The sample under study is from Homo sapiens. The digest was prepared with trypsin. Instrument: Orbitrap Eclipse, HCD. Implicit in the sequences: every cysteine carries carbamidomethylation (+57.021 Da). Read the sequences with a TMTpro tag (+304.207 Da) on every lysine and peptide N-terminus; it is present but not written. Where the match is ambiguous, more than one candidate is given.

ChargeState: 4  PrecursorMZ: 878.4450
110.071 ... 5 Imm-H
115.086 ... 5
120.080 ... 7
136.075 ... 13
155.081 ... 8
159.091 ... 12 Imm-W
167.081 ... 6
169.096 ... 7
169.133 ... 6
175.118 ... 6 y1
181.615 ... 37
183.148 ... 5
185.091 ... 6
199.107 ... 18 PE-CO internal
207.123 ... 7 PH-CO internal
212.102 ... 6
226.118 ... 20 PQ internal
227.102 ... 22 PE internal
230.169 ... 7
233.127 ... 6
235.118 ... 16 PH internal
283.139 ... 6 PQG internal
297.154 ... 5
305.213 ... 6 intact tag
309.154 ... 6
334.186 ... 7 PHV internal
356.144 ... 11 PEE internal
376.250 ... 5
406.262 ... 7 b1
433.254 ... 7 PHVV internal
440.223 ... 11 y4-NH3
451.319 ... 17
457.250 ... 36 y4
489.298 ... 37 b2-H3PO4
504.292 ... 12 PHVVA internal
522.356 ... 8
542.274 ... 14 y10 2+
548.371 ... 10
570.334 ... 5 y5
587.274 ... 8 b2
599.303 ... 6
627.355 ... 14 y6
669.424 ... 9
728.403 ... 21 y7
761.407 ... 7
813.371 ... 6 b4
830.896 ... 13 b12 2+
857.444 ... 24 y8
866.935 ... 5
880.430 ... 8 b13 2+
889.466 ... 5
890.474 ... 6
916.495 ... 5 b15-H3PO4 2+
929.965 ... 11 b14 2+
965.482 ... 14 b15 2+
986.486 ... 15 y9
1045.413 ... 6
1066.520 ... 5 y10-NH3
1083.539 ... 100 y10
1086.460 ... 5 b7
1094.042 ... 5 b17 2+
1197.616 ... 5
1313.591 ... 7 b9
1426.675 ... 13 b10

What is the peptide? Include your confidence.
TT[+79.9663]PEGSELNIPHVVAWAQIPEETGLPQGR
Conf.: very strong, 98%